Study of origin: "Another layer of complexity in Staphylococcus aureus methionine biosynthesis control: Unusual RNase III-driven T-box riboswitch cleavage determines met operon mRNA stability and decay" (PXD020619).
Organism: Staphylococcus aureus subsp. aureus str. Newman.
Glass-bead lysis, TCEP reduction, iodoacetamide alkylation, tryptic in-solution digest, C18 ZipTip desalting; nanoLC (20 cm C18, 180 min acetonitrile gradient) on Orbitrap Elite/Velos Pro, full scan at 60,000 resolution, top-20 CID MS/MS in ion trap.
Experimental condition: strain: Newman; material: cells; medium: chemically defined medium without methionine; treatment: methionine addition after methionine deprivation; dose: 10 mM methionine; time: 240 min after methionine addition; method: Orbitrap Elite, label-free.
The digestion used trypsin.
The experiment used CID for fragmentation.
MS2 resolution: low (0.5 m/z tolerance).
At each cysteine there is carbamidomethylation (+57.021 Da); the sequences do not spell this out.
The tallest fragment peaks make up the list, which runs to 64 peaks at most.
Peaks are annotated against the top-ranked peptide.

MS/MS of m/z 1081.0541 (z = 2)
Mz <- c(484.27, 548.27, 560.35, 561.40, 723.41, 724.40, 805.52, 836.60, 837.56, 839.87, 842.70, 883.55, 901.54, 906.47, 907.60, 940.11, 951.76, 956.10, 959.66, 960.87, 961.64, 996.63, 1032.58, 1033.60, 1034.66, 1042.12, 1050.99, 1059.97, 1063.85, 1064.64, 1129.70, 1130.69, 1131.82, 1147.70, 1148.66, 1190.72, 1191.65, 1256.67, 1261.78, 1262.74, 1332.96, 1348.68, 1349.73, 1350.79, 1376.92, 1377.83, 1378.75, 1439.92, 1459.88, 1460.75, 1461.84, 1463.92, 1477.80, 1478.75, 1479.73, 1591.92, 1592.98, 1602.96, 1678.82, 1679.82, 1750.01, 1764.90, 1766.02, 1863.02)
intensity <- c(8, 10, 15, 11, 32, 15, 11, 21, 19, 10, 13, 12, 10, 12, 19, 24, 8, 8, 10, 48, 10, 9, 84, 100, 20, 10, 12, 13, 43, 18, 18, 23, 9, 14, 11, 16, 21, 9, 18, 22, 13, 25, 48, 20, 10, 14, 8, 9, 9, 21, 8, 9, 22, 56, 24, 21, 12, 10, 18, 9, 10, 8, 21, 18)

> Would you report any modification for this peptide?
No modification to report.

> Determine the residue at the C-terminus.
The residue is lysine (K).

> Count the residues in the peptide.
It contains 19 residues.

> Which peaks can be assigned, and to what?
- 560.35: y(4)
- 723.41: y(5)
- 836.60: y(6)
- 1032.58: y(8)
- 1147.70: y(9)
- 1261.78: y(10)
- 1348.68: y(11)
- 1477.80: y(12)
- 1764.90: y(15)
- 484.27: b(5)
- 1129.70: b(11)
- 1460.75: y(12)-NH3
- 996.63: b(10)-H2O
- 724.40: y(5) 13C
- 1148.66: y(9) 13C
- 1461.84: y(12)-NH3 13C

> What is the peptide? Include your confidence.
GLLLSSIESNDPVLYFEHK [0.90]